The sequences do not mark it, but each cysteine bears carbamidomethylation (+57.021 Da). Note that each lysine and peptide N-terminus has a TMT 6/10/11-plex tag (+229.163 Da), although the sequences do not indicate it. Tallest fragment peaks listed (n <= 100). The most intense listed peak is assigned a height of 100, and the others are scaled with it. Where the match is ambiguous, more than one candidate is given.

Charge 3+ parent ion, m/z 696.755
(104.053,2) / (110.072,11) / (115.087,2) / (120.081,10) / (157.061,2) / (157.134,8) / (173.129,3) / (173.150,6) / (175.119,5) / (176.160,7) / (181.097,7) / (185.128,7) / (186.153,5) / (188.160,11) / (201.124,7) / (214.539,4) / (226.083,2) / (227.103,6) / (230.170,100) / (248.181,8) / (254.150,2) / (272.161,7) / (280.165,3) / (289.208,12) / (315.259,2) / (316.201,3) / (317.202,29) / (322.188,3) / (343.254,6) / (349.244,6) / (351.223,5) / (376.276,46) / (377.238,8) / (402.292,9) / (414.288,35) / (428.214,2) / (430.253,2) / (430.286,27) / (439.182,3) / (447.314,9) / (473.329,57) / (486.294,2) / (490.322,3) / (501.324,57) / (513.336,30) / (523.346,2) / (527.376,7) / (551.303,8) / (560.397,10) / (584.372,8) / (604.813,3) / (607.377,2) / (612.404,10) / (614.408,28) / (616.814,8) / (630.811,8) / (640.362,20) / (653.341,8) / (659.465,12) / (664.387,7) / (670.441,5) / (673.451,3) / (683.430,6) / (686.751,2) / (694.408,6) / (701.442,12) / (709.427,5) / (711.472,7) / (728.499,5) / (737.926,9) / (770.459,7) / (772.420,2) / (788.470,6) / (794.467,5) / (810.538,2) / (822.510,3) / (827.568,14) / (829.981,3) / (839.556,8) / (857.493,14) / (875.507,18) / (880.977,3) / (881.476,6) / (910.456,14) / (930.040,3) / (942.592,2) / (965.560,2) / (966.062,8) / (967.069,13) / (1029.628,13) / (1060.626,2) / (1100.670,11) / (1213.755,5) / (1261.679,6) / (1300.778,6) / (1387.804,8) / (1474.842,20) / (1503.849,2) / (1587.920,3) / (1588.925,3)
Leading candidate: SLAISSSLASDVVRPK - firm, 99%
Mods: only the fixed ones; Formula: C86[13C]8H164N22[15N]2O28; Calculated mass: 2087.2356 Da; Bonds covered: 14 of 15; Species: Mus musculus; Precursor neutral mass: 2087.243 Da
Annotated peaks: 230.170 intact tag | 501.324 b3 | 473.329 y2 | 376.276 y1 | 414.288 y5^2+ | 317.202 b1 | 614.408 b4 | 430.286 b2 | 1474.842 y12 | 875.507 b7 | 857.493 b7-H2O | 827.568 y5 | 1029.628 y7 | 701.442 b5 | 289.208 a1 | 1100.670 y8 | 612.404 y3-NH3 | 737.926 y12^2+ | 402.292 a2 | 157.134 int LA-CO | 1387.804 y11 | 201.124 int IS | 711.472 y4-NH3 | 272.161 int AIS | 185.128 int LA | 770.459 b6-H2O | 1300.778 y10 | 683.430 b5-H2O | 788.470 b6 | 1261.679 b11 | 694.408 y11^2+ | 794.467 y13^2+ | 728.499 y4 | 1213.755 y9 | 1588.925 y13 iso1 | 173.129 int IS-CO | 829.981 y14^2+ | 1587.920 y13 | 254.150 int AIS-H2O | 607.377 y9^2+ | 810.538 y5-NH3 | 942.592 y6

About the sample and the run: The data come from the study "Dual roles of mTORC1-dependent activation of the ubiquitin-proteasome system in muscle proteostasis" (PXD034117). The sample originates from Mus musculus. Conditions of this sample: material: skeletal muscle. For digestion, trypsin was used. The instrument in this experiment was Q Exactive HF.